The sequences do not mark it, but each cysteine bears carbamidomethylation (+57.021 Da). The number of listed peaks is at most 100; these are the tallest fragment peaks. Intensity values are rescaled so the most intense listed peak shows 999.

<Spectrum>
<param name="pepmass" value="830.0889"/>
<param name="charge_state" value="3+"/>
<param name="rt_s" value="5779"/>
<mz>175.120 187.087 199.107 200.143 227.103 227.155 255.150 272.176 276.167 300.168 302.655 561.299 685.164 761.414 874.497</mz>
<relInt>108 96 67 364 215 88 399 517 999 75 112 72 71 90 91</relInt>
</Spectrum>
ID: WLPETAQERM[+15.9949]ENILTVIGDTR (confidence 90%)
Chemical formula: C107H174N30O36S
Error: +0.8 ppm
Bond coverage: 6 of 20
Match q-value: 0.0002
Precursor neutral mass: 2487.245 Da
Residues the ladder does not order: W1-L2, P3-I13, T15-V16, I17-D19
Peak identities: 175.120 is y1, 276.167 is y2, 561.299 is y5, 761.414 is y7, 874.497 is y8, 300.168 is b2, 272.176 is a2, 199.107 is int. PE-CO, 227.103 is int. PE

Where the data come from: Organism(s): Microbacterium sp. LEw-1055. Proteolysis: trypsin. Run on Q Exactive HF.